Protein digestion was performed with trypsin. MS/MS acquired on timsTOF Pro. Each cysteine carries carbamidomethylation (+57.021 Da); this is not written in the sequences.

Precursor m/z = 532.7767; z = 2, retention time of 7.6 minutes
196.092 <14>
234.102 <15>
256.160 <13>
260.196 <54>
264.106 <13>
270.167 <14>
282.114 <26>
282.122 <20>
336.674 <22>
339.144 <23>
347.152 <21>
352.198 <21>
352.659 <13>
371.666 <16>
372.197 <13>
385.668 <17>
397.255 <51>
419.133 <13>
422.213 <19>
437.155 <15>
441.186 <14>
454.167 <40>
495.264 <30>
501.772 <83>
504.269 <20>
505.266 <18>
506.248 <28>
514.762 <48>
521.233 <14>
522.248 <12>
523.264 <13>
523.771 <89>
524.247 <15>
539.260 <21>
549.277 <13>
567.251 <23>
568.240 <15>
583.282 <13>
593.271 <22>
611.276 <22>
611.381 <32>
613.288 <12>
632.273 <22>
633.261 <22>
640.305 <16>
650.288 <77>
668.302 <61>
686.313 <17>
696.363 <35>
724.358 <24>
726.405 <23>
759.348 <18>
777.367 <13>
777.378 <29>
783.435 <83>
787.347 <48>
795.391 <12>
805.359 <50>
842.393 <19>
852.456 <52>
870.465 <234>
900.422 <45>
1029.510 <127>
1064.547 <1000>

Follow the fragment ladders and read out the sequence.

Precursor neutral mass is 1063.539 Da (m/z 532.7767, charge state 2+).

The y ladder begins at 19.018 (water plus a proton) and is read from the C-terminus:
y2 260.196: +241.178 = possibly K + L/I (order not shown)
y3 397.255: +137.059 = H
y5 611.381: +214.126 = possibly L/I + T (order not shown)
y6 726.405: +115.024 = D
y7 783.435: +57.030 = G
y8 870.465: +87.030 = S
MH+ - last y ion: 194.08 = possibly G + H (order not shown)

Stepping through the b ions from the N-terminus, beginning from a proton (1.007):
b(n) 282.122: +281.115 = an unread stretch
b(n) 339.144: +57.022 = G
b(n) 454.167: +115.023 = D
b(n) 567.251: +113.084 = L/I
b(n) 668.302: +101.051 = T
b(n) 805.359: +137.057 = H
Mass difference, last b ion to MH+ minus H2O: 241.18 = possibly K + L/I (order not shown)

Putting the steps together: [194.08 Da]SGDLTH[241.178 Da]. This is not a full sequence. Mass does not tell L from I, so L stands for either.

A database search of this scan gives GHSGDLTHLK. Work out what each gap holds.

The gap of 194.08 is GH, calculated 194.080.
The gap of 241.178 is LK, calculated 241.179.
Peptide mass: 1063.541 Da (calculated).

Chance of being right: 99%
Peak annotations: y2 = 260.196, y3 = 397.255, y5 = 611.381, y6 = 726.405, y7 = 783.435, y8 = 870.465, y9(2+) = 504.269, b3 = 282.122, b4 = 339.144, b5 = 454.167, b6 = 567.251, b7 = 668.302, b8 = 805.359, y8-H2O = 852.456, y9-H2O(2+) = 495.264, b3-H2O = 264.106, b7-H2O = 650.288, b8-H2O = 787.347, b9-H2O = 900.422, a6 = 539.260, a7 = 640.305, a8 = 777.367, prec-H2O(2+) = 523.771, prec = 1064.547, internal LTH = 352.198